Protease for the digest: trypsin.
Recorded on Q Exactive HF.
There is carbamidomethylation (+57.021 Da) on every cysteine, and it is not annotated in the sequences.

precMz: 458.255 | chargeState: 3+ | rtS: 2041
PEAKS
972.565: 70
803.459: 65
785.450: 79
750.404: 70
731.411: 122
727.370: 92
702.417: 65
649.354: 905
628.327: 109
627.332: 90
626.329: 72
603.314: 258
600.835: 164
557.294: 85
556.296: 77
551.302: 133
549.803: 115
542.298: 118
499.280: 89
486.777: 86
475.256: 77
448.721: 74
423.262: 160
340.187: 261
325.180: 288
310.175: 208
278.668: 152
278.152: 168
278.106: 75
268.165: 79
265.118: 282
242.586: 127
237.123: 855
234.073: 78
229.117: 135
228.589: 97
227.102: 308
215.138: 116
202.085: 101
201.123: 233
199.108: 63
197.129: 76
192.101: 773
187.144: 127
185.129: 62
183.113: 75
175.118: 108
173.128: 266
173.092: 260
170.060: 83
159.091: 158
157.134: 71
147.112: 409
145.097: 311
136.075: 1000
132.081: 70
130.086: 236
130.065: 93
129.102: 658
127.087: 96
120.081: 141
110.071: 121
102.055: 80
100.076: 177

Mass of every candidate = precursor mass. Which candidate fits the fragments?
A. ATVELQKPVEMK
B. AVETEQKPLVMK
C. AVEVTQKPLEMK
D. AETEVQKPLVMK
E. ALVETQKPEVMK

A = ATVELQKPVEMK. The counts of b and y ions that match are 9 for A, 4 for B, 3 for C, 2 for D and 5 for E.

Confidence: high, 99%
Fragment assignments: 102.055 imm E, 129.102 y1-H2O, 130.086 y1-NH3, 145.097 a2, 147.112 y1, 173.092 b2, 278.152 y2, 486.777 y8^2, 542.298 y9-H2O^2, 551.302 y9^2, 600.835 y10^2, 603.314 y5, 731.411 y6, 972.565 y8